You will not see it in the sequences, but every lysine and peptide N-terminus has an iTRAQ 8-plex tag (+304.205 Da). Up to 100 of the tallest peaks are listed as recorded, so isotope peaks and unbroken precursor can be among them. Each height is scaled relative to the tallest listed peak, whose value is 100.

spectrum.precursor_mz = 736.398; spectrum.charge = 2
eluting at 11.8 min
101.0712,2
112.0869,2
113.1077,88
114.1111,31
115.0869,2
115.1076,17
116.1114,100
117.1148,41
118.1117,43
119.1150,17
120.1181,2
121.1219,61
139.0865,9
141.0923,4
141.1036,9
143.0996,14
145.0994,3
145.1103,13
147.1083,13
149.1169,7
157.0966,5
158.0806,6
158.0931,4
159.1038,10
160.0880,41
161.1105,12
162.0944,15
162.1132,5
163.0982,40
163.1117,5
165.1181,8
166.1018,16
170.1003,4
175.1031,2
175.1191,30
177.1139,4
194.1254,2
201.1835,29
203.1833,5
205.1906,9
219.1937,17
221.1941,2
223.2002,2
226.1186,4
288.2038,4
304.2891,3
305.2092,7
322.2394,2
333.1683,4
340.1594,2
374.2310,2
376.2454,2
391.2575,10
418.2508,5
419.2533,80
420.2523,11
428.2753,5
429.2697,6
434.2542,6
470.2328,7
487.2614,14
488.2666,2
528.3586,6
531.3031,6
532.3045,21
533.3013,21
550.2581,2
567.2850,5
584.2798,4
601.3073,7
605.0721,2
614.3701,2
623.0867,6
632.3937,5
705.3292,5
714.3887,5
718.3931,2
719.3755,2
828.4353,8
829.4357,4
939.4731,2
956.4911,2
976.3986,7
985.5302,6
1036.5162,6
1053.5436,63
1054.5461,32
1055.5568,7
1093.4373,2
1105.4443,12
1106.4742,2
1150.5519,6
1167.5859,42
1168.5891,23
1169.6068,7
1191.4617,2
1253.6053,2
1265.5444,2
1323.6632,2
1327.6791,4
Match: NPQNLNPSQR (0.99)
Modifications: only the fixed ones; Formula: C54[13C]7H102N21[15N]O20; Theoretical neutral mass: 1470.7846 Da; Protein's organism: Acanthochromis polyacanthus; Observed mass: 1470.781 Da
Peaks accounted for: 175.1191 = y1 | 487.2614 = y4 | 601.3073 = y5 | 714.3887 = y6 | 828.4353 = y7 | 956.4911 = y8 | 1053.5436 = y9 | 419.2533 = b1 | 985.5302 = b6 | 1169.6068 = b8 | 158.0931 = y1-NH3 | 470.2328 = y4-NH3 | 584.2798 = y5-NH3 | 939.4731 = y8-NH3 | 1036.5162 = y9-NH3 | 391.2575 = a1 | 340.1594 = PQN internal | 567.2850 = PQNLN internal | 101.0712 = Imm-Q | 112.0869 = Imm-R-NH3 | 113.1077 = reporter ion | 114.1111 = reporter ion | 115.1076 = reporter ion | 116.1114 = reporter ion | 117.1148 = reporter ion | 118.1117 = reporter ion | 119.1150 = reporter ion | 120.1181 = reporter ion | 121.1219 = reporter ion | 420.2523 = b1 iso1 | 488.2666 = y4 iso1 | 829.4357 = y7 iso1 | 1054.5461 = y9 iso1 | 1055.5568 = y9 iso2

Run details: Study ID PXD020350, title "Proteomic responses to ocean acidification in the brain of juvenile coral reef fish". Sample from Acanthochromis polyacanthus. The sample: material: whole brain; time: juvenile, 5 weeks old; extract: protein, tryptic peptides, SCX fractionated; mixed channels: control and elevated CO2 (short-term, long-term, inter-generational) for sensitive and tolerant parental phenotypes. Protease for the digest: trypsin. These spectra were measured on Q Exactive HF.